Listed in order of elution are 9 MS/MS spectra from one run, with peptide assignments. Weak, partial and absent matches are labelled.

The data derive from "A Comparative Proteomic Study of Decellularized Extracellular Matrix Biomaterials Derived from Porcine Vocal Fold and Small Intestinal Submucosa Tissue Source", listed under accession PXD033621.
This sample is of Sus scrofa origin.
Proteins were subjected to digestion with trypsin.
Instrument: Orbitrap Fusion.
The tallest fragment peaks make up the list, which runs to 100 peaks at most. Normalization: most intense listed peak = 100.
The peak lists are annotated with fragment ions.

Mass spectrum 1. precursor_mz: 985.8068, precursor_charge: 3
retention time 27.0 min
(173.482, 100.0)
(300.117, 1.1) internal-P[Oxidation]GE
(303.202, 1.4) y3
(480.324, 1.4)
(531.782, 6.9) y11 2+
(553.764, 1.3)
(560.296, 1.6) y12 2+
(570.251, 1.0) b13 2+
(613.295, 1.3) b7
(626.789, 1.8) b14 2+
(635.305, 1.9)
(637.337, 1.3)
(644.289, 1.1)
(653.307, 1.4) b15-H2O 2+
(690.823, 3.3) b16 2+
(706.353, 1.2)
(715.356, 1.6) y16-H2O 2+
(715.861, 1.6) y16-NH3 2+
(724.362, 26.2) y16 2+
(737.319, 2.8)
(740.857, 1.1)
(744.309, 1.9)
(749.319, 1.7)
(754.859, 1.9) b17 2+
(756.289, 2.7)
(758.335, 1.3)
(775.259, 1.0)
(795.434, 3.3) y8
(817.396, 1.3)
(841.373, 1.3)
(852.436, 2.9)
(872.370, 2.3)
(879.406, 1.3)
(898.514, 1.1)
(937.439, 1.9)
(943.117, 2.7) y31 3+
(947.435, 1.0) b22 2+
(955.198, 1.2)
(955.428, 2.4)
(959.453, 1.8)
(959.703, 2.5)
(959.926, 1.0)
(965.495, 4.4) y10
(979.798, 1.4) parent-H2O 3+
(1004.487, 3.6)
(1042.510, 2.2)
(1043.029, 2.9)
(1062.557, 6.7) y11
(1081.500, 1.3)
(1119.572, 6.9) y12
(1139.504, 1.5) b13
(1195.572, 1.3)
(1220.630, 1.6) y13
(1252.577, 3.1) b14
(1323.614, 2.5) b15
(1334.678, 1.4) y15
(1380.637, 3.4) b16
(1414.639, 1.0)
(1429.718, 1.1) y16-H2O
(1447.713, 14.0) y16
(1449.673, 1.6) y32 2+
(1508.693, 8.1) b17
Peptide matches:
  GAP[Oxidation]GEKGEGGP[Oxidation]P[Oxidation]GIAGQP[Oxidation]GGTGPP[Oxidation]GPP[Oxidation]GPQGVK, very low

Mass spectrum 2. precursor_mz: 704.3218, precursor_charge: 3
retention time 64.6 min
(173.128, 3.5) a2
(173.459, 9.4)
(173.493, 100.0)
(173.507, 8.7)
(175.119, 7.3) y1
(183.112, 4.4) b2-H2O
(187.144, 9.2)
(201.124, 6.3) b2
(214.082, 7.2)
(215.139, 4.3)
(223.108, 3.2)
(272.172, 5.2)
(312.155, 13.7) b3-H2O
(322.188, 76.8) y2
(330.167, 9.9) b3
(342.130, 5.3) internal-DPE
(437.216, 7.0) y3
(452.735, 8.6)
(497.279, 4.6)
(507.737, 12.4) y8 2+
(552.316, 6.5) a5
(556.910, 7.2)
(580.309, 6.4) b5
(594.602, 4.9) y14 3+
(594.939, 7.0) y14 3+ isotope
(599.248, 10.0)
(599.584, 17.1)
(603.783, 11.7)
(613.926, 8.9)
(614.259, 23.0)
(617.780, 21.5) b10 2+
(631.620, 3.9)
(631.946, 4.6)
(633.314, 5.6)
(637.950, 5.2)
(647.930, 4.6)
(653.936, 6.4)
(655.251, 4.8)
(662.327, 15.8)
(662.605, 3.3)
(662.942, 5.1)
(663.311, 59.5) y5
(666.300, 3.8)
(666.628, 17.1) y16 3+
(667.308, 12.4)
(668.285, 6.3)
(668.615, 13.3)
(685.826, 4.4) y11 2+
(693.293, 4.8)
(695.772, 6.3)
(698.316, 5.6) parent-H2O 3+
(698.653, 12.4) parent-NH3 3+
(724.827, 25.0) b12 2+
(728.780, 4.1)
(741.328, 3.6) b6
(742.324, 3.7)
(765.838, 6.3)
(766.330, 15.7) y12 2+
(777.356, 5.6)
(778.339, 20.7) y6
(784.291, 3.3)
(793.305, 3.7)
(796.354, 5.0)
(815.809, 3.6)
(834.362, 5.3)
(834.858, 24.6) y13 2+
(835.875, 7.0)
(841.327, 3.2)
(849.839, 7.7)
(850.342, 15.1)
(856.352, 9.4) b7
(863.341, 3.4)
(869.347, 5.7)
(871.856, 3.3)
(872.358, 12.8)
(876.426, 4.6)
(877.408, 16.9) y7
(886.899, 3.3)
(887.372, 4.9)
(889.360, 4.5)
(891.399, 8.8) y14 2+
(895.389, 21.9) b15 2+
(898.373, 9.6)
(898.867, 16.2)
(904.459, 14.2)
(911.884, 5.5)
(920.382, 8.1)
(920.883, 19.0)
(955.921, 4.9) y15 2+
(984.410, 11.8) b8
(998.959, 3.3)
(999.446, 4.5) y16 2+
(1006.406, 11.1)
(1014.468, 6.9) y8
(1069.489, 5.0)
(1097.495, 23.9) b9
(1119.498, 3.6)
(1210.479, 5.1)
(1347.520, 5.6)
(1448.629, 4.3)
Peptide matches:
  LSELHC[Carboxymethyl]DQLHVDPEN[Deamidated]FR, high

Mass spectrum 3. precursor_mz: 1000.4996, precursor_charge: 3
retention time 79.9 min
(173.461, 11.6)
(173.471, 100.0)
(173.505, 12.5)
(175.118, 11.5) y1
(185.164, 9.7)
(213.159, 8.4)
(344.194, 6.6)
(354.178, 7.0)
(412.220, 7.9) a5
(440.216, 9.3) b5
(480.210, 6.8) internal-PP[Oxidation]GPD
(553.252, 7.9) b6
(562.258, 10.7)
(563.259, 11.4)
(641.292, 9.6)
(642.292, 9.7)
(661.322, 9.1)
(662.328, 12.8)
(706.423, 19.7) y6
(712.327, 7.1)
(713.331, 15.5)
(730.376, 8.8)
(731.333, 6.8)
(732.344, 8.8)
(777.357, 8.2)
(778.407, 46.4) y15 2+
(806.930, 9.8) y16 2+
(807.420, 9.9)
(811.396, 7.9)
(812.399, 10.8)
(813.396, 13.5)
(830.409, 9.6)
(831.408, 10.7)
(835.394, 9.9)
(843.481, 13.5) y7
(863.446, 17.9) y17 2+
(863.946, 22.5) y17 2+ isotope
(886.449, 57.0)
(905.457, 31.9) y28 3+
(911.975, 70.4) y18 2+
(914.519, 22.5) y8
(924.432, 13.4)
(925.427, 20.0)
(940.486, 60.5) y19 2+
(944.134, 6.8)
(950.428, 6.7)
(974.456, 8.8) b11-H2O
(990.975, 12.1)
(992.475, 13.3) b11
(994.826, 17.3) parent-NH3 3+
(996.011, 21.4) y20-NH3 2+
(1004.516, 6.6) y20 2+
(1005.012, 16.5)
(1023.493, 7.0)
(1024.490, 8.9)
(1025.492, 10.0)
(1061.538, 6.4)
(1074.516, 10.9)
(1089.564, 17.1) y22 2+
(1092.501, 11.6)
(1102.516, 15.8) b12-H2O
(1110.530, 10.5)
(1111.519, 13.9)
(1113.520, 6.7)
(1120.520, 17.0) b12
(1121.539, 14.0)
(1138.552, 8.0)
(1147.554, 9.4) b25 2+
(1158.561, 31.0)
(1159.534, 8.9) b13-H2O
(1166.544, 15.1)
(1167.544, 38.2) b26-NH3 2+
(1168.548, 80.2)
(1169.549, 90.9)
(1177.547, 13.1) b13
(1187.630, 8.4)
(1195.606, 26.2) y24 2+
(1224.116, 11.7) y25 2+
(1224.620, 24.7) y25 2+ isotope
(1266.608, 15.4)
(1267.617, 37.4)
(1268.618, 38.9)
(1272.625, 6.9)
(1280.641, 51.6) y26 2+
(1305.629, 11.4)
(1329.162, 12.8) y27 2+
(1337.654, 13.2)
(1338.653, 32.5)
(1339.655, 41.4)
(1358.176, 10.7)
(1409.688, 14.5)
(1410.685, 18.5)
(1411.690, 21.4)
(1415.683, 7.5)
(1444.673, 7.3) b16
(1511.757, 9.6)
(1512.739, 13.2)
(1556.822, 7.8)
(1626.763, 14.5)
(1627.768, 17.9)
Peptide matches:
  GLDGPP[Oxidation]GPDGLQGPP[Oxidation]GPP[Oxidation]GTSSVAHGFLITR, medium

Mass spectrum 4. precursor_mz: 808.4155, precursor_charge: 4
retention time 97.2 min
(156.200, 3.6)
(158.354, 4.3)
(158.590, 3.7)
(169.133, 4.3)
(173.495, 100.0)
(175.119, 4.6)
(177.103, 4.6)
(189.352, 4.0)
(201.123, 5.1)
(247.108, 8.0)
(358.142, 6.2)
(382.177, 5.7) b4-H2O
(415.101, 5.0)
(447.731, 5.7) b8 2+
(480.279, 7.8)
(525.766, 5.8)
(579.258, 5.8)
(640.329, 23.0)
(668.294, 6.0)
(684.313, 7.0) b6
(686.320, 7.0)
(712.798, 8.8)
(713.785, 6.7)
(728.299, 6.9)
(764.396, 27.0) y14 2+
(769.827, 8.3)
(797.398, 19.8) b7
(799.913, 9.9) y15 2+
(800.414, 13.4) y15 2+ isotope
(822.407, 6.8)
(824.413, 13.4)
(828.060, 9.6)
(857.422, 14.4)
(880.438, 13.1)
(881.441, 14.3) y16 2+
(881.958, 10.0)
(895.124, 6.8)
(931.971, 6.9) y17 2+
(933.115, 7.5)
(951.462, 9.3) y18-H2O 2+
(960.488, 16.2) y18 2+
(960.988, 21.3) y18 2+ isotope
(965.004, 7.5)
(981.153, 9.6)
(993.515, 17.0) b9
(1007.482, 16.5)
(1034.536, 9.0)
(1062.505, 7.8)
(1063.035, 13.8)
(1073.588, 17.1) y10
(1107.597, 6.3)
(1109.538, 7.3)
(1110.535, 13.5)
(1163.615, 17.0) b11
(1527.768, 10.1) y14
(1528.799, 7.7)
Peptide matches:
  LNDGHFIPVLGFGTYAPEEVPKSEALEATK selected as M+1, fairly high

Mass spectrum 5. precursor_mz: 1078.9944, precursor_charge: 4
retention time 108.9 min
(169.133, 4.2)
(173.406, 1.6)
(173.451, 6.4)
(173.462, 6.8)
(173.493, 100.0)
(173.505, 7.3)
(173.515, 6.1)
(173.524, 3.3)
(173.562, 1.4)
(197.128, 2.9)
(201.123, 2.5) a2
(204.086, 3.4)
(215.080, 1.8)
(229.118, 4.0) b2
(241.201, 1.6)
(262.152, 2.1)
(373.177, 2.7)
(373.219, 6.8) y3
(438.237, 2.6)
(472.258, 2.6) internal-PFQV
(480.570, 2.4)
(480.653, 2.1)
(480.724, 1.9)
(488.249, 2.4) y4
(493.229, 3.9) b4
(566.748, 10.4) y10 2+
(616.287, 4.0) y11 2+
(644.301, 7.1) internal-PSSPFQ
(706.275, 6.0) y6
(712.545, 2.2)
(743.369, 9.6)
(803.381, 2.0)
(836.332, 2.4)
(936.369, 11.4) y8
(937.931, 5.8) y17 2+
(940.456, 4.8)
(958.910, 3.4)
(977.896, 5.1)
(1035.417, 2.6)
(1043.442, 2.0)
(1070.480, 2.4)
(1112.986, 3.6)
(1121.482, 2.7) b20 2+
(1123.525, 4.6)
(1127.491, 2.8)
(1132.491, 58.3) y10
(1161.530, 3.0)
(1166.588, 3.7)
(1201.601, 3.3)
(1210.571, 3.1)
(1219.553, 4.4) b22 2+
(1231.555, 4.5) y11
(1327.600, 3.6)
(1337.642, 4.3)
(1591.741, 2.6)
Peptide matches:
  VEYTPYEEGLHSVDVTYDGSPVPSSPFQVPVTEGC[Carboxymethyl]DPTR selected as M+1, fairly high

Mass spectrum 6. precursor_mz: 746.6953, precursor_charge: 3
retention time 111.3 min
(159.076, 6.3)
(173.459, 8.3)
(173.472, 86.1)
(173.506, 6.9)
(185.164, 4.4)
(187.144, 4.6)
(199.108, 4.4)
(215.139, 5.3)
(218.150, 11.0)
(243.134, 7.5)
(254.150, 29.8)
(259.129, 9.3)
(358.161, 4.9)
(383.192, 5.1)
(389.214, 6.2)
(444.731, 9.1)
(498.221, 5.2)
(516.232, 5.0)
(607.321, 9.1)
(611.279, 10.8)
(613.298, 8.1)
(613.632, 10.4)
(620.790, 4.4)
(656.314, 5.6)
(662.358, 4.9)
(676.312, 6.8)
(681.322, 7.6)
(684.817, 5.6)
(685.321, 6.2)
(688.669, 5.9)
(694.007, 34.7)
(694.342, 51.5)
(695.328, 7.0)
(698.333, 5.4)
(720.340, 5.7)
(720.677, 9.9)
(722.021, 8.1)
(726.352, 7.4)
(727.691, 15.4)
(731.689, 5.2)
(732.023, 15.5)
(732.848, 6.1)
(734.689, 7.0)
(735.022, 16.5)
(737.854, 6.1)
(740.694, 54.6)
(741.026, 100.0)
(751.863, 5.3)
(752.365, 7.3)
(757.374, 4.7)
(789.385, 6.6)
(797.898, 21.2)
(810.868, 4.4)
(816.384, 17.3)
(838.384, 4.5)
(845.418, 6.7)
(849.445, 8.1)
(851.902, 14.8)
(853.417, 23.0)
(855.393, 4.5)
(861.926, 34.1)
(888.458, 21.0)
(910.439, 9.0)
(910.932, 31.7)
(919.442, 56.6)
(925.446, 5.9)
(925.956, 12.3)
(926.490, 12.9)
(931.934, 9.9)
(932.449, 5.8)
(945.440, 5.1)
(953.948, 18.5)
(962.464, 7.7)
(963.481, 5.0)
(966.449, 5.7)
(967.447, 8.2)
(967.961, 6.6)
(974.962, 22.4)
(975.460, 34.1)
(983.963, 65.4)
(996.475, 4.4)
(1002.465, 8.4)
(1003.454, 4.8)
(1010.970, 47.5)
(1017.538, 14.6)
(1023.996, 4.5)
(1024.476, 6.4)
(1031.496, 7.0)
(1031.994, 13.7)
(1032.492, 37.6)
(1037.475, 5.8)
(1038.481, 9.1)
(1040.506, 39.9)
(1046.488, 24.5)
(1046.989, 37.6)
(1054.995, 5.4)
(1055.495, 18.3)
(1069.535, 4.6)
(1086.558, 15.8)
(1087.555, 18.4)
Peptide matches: not identified

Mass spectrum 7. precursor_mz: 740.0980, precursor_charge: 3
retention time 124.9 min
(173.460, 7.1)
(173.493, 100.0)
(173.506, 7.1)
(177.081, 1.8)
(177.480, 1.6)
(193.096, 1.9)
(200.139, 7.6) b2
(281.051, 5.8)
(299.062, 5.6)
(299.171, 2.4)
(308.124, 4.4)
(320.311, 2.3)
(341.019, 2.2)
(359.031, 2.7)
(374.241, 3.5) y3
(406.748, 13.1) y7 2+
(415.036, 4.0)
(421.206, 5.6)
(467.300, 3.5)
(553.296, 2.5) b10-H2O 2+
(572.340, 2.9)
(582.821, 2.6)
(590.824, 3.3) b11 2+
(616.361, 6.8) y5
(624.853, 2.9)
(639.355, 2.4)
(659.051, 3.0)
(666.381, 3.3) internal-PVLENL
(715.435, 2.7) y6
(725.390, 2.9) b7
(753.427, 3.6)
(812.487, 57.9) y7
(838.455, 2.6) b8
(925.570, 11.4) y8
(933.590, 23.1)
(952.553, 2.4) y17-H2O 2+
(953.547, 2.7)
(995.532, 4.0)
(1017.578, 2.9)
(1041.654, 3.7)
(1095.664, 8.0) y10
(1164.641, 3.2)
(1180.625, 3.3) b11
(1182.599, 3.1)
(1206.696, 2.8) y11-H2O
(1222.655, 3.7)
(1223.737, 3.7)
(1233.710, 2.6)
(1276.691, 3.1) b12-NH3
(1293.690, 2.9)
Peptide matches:
  AKPALEDLRQ[Deamidated]GLLPVLENLK, fairly high

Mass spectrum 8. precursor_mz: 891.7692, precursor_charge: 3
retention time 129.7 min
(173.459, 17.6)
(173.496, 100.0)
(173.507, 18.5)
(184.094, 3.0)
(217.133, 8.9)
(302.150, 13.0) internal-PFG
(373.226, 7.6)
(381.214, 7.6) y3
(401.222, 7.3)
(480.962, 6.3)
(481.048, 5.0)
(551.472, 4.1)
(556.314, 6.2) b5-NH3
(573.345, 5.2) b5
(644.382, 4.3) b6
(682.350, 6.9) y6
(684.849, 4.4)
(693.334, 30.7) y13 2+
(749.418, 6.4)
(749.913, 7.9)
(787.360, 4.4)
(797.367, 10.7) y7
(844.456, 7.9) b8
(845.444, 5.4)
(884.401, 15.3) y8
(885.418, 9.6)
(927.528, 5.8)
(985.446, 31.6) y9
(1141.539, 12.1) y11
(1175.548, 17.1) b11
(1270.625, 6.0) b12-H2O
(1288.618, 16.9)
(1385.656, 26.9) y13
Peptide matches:
  QFLLAAEATDDIPFGVTSN[Deamidated]SDVFSK, fairly high

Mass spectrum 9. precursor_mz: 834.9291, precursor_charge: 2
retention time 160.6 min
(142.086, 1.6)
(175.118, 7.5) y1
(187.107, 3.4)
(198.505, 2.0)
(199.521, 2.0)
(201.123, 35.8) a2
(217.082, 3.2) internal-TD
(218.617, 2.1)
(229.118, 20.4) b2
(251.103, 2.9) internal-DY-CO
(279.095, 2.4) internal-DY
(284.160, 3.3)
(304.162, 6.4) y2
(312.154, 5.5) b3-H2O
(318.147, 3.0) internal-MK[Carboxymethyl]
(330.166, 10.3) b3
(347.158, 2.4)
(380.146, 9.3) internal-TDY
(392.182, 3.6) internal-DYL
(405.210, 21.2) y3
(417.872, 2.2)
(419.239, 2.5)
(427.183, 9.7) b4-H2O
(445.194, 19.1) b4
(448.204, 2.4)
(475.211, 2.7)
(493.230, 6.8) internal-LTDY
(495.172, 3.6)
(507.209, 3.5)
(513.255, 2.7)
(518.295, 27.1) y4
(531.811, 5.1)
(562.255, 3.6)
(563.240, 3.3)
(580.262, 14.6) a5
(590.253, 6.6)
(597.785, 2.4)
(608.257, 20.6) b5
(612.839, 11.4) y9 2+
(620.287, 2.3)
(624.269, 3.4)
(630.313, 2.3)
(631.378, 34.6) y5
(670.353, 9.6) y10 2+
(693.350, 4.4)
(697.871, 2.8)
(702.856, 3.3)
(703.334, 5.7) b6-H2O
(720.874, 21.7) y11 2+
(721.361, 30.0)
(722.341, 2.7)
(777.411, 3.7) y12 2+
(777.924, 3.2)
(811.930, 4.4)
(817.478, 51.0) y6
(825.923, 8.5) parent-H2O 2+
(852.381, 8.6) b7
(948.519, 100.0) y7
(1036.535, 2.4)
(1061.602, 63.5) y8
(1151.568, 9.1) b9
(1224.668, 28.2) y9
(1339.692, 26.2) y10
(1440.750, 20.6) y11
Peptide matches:
  DLTDYLMK[Carboxymethyl]ILTER, medium